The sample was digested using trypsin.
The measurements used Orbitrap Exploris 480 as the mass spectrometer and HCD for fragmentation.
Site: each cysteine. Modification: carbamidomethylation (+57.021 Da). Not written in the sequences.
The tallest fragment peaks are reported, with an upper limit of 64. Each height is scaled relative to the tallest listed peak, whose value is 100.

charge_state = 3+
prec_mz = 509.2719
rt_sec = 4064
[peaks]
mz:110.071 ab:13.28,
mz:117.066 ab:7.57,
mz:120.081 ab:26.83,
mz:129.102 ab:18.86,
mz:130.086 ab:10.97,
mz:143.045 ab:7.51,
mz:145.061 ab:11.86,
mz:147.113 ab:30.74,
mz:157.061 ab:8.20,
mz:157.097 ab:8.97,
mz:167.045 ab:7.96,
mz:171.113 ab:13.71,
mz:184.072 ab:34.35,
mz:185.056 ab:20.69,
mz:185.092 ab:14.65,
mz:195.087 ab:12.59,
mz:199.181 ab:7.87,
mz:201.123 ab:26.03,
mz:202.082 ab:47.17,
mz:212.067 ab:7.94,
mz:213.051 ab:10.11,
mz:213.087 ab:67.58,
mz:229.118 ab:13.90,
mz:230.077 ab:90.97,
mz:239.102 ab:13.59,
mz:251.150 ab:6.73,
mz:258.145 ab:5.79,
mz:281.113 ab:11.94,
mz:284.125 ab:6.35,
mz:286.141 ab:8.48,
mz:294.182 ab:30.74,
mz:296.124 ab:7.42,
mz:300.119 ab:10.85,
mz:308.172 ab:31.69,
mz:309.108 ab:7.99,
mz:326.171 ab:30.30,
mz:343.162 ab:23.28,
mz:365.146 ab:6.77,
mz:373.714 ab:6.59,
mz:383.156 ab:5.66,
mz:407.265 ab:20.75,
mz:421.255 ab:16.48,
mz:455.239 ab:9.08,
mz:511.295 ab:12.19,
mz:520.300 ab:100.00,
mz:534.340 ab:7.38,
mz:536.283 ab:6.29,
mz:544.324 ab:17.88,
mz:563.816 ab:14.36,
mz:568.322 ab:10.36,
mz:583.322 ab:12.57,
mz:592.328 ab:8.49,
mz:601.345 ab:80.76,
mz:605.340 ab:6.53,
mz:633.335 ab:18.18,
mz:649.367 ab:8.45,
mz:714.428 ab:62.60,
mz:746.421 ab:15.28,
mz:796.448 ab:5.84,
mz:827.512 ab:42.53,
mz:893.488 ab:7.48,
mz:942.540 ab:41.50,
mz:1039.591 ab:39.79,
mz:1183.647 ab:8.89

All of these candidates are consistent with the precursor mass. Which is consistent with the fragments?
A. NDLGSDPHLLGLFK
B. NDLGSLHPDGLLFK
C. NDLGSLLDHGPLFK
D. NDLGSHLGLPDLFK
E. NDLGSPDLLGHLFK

E, peptide NDLGSPDLLGHLFK. Per candidate, the matched b and y ions number 11 for A, 10 for B, 10 for C, 10 for D and 15 for E.

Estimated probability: 99%
Identified fragments: y1 at 147.113, y2 at 294.182, y3 at 407.265, y4 at 544.324, y5 at 601.345, y6 at 714.428, y7 at 827.512, y8 at 942.540, y9 at 1039.591, y9++ at 520.300, y10++ at 563.816, y11 at 1183.647, y11++ at 592.328, b2 at 230.077, b3 at 343.162, y1-H2O at 129.102, y1-NH3 at 130.086, y9-H2O++ at 511.295, y11-H2O++ at 583.322, b2-H2O at 212.067, b2-NH3 at 213.051, b4-NH3 at 383.156, a2 at 202.082, internal-GS-CO at 117.066, internal-GS at 145.061, internal-SP-CO at 157.097, internal-LG at 171.113, internal-SP at 185.092, internal-GH at 195.087, internal-DL-CO at 201.123, internal-PD at 213.087, internal-DL at 229.118, internal-HL at 251.150, internal-LGS at 258.145, internal-DLG at 286.141, internal-SPD at 300.119, internal-LGH at 308.172, internal-PDL at 326.171, internal-LLGH at 421.255, internal-GHLF at 455.239, internal-PDLLGH at 633.335, immonium H at 110.071, immonium F at 120.081